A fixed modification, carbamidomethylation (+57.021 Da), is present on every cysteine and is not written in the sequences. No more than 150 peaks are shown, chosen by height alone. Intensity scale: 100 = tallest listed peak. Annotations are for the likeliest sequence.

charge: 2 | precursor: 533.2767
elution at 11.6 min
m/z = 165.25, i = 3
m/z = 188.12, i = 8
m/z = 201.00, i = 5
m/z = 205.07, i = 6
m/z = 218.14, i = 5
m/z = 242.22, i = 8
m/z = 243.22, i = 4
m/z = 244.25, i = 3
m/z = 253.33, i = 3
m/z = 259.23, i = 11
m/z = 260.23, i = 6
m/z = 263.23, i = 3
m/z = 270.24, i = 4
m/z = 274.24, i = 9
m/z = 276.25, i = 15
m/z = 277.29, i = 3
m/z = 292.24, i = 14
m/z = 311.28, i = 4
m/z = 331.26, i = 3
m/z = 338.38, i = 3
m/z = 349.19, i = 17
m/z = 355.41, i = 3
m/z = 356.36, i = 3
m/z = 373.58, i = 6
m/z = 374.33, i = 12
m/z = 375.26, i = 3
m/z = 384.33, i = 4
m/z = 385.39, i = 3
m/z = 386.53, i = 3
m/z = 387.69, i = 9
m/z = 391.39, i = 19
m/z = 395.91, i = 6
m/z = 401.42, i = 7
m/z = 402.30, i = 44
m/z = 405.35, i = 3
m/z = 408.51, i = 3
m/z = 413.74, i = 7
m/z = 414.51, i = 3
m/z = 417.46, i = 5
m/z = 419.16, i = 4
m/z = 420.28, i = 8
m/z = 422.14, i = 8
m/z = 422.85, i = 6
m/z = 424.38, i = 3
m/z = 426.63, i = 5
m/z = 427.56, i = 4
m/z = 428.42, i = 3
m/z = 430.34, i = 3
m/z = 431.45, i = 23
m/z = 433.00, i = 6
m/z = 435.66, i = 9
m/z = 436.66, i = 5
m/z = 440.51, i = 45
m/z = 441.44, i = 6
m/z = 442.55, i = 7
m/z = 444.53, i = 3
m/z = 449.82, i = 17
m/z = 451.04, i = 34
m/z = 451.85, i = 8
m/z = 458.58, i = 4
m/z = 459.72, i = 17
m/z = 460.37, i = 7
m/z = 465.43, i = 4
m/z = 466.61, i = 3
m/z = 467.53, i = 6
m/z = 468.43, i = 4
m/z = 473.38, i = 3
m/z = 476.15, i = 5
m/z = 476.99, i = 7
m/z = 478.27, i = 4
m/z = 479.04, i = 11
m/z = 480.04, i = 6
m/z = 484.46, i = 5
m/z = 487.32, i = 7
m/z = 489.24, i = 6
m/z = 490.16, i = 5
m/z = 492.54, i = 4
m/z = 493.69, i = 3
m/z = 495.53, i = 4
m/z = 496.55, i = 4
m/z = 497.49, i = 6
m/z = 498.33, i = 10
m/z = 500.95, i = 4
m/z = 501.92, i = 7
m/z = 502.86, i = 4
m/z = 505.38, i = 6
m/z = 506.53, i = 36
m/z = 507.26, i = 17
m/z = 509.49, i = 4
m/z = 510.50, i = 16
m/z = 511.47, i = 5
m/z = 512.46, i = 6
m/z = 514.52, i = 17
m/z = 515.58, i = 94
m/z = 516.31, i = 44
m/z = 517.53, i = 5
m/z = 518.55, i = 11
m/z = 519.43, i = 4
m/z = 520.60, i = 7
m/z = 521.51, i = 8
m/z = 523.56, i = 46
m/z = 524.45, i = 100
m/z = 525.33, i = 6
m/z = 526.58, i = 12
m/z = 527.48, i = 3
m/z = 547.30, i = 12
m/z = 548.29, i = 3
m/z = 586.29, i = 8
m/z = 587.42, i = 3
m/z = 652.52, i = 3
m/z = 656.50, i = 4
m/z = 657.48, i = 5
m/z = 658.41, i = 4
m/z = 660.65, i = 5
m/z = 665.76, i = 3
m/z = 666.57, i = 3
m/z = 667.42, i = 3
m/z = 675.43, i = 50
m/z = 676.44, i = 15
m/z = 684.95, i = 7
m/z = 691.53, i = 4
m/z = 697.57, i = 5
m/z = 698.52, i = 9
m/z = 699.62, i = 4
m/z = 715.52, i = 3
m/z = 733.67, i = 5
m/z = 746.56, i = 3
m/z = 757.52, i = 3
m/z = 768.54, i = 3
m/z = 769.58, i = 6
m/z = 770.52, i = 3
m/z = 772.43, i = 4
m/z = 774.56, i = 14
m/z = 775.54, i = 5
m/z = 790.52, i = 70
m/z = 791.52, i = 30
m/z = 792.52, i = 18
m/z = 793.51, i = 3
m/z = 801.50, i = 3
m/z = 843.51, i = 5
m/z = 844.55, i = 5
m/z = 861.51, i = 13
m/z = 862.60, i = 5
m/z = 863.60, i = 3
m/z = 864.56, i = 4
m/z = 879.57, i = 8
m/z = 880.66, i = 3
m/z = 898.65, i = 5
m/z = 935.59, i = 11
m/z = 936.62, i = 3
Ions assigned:
292.24: y2 +SW
547.30: y4 +RV
790.52: y6 +DK
276.25: b2 +FQ
774.56: b6
861.51: b7 +S
431.45: b7^2
451.04: y7-H2O^2
259.23: b2-NH3
374.33: b3-NH3
757.52: b6-NH3
843.51: b7-H2O
274.24: y2-H2O or y4^2
391.39: y3 or b3
675.43: y5 or b5
524.45: precursor-H2O^2
375.26: b3-NH3 M+1
548.29: y4 M+1
775.54: b6 M+1
791.52: y6 M+1
862.60: b7 M+1
Candidate peptides:
1. FQDKRVSW: very high, 99%
Mods: none
Formula: C49H72N14O13
Error: -1.4 ppm
Cleavages seen: 4 of 7
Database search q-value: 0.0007
Source protein: Galectin-3-binding protein (LGALS3BP, Q08380)
Residues: 471-478
Protein's organism: Homo sapiens
Measured neutral mass: 1064.539 Da
Residues whose order the peaks leave open: F1-Q2, D3-K4, R5-V6

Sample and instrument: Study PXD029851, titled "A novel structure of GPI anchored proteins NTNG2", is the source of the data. Sampled organism(s): Homo sapiens. The study examines which ethanolamine-phosphate on the GPI glycan (on the second or third mannose) bridges the GPI-anchored protein NTNG2. HA-tagged NTNG2 expressed in Expi293F cells was released by PI-PLC, purified, and its C-terminal GPI-linked peptide was characterised by LC-MS/MS. A single run is deposited. Recorded for this sample: strain: Expi293F; material: purified protein from PI-PLC-released cell supernatant; genotype: transient expression of HA-NTNG2; extract: HA affinity purification, in-gel chymotrypsin digest. Digestion: chymotrypsin. Measurements were performed with LTQ Orbitrap Velos as the instrument. Expect fragment mass errors of up to 0.5 m/z.